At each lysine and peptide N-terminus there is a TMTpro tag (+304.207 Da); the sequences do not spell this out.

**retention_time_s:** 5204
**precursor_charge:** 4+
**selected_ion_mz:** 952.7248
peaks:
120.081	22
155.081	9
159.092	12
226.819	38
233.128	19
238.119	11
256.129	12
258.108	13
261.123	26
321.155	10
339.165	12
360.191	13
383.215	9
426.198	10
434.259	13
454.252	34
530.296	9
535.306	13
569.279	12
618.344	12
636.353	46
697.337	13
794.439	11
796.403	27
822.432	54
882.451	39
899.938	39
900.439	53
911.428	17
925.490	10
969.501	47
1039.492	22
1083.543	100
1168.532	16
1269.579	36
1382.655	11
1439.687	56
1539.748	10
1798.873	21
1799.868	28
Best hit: ETTWFNPGTTSLAEGLPYVGLTEQDVQDAHAR [99%]
Modifications: only the fixed ones
Molecular formula: C162[13C]7H256N42[15N]2O56
Theoretical neutral mass: 3806.8712 Da
Precursor mass error: -0.3 ppm
Assigned peaks:
- imm(F), 120.081
- int(PG), 155.081
- imm(W), 159.092
- int(PY-CO), 233.128
- int(PGT-H2O), 238.119
- int(PGT), 256.129
- int(EQ), 258.108
- int(PY), 261.123
- int(PYV), 360.191
- y3, 383.215
- b1, 434.259
- y4, 454.252
- int(PYVGL), 530.296
- b2, 535.306
- y5, 569.279
- b3-H2O, 618.344
- b3, 636.353
- y6, 697.337
- a4, 794.439
- y7, 796.403
- b4, 822.432
- y16 2+, 899.938
- y16 2+ isotope, 900.439
- y8, 911.428
- b5, 969.501
- y9, 1039.492
- b6, 1083.543
- y10, 1168.532
- y11, 1269.579
- y12, 1382.655
- y16, 1798.873
- y16 isotope, 1799.868

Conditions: Protease used: trypsin. Acquisition instrument: Orbitrap Fusion Lumos.